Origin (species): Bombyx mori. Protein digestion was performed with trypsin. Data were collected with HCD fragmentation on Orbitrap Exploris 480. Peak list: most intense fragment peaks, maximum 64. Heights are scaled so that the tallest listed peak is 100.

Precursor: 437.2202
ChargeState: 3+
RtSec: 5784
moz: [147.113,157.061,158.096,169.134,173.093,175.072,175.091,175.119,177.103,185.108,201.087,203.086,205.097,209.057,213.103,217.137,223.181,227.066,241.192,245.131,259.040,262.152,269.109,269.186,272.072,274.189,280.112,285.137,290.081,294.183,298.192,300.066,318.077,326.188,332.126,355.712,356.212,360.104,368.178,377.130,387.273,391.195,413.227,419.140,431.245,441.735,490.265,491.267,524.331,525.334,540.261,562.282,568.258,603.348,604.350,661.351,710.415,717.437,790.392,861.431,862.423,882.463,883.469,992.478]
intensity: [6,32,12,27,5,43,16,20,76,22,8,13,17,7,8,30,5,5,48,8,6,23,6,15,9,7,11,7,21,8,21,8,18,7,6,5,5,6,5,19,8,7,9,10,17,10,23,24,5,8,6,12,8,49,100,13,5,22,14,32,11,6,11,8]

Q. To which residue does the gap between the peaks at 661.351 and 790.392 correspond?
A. The residue mass of glutamate (E) is 129.043, which matches the gap of 129.041.

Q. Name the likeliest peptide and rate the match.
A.
  GFIMAEVMHFK - 99%

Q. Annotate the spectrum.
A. 147.113 y1; 177.103 a2; 205.097 b2; 294.183 y2; 431.245 y3; 562.282 y4; 661.351 y5; 790.392 y6; 861.431 y7; 992.478 y8

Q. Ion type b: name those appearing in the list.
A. b2.

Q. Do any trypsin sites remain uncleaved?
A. None were missed.

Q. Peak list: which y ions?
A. y1, y2, y3, y4, y5, y6, y7 and y8.

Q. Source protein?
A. Obg-like ATPase 1 (732871, Q1HQC4), residues 339 to 349.